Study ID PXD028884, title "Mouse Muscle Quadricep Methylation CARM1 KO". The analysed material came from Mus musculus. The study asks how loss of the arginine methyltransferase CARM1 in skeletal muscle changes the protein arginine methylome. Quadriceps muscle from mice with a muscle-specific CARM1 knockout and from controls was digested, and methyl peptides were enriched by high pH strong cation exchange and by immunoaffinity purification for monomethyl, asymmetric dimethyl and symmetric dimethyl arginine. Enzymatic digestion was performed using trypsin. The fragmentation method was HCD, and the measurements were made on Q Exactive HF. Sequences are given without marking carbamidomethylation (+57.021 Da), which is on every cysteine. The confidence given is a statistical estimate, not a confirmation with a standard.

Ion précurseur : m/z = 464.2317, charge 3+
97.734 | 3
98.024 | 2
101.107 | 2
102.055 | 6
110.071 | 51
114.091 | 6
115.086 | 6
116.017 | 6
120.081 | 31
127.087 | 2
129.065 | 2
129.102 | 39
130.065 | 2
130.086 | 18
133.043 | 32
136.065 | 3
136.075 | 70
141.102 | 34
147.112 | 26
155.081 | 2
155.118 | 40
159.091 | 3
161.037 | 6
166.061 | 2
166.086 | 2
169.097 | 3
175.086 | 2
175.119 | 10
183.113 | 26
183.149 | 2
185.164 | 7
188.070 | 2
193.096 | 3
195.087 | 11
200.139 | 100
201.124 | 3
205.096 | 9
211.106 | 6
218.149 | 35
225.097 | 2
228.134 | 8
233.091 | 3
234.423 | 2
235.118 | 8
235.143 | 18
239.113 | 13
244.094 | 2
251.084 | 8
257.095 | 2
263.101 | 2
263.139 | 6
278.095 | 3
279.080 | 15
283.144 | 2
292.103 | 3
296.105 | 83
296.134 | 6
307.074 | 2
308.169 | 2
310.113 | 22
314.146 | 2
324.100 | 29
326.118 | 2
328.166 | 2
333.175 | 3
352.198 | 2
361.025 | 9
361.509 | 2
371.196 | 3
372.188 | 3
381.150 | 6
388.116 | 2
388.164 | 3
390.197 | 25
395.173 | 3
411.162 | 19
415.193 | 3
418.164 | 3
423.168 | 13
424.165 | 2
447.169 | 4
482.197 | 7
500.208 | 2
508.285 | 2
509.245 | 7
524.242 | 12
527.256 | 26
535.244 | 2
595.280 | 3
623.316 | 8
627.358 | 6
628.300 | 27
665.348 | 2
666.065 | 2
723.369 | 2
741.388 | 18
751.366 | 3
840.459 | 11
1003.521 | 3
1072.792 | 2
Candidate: NICYVITHGDAK 0.99
Formula: C60H95N17O19S
Precursor mass error: +1.6 ppm
Interpreted peaks: 101.11 imm(K); 110.07 imm(H); 129.10 y1-H2O; 130.09 y1-NH3; 133.04 imm(C(cam)); 136.08 imm(Y); 147.11 y1; 195.09 internal HG; 200.14 a2; 201.12 y2-NH3; 211.11 b2-NH3; 218.15 y2; 228.13 b2; 235.14 internal YV-CO; 239.11 internal TH; 244.09 internal GDA; 263.14 internal YV; 296.11 internal CY-CO; 296.13 internal THG; 310.11 internal HGD; 324.10 internal CY; 333.18 y3; 352.20 internal ITH; 371.20 y7 2+; 372.19 y4-H2O; 381.15 internal HGDA; 388.16 b3; 390.20 y4; 411.16 internal THGD; 423.17 internal CYV; 509.25 y5-H2O; 527.26 y5; 628.30 y6; 723.37 y7-H2O; 741.39 y7; 840.46 y8; 1003.52 y9